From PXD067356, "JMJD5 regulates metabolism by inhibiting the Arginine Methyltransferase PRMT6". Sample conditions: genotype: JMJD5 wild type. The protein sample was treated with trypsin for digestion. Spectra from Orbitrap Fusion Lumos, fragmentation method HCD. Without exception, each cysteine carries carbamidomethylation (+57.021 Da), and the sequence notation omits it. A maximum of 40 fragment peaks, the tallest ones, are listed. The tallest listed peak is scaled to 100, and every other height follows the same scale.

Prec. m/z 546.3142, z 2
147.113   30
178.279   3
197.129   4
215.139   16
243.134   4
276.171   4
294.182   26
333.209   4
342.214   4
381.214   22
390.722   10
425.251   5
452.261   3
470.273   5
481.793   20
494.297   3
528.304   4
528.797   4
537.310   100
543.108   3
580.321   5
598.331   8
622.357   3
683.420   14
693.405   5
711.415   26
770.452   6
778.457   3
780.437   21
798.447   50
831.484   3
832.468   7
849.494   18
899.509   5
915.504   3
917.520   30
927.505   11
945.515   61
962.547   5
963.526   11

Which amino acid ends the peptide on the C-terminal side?
That is lysine (K).

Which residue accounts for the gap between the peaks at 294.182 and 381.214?
Between the peaks lies a gap of 87.032, matching serine (S), for which the residue mass is 87.032.

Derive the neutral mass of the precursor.
1090.614 Da, found by subtracting 1.00728 from the m/z and multiplying the difference by 2.

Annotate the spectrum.
147.113,y1 +K
294.182,y2 +F
381.214,y3 +S
494.297,y4 +I
622.357,y5 +Q
778.457,y6 +R
849.494,y7 +A
425.251,y7^2
481.793,y8^2 +L
243.134,b2 +EL
470.273,b4 +AR
598.331,b5 +Q
711.415,b6 +I
798.447,b7 +S
945.515,b8 +F
276.171,y2-H2O
831.484,y7-H2O
832.468,y7-NH3
452.261,b4-H2O
580.321,b5-H2O
693.405,b6-H2O
780.437,b7-H2O
390.722,b7-H2O^2
927.505,b8-H2O
215.139,a2
683.420,a6
770.452,a7
917.520,a8
537.310,precursor-H2O^2

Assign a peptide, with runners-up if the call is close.
ELARQISFK (confidence 99%)

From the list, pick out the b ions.
b2, b4, b5, b6, b7 and b8.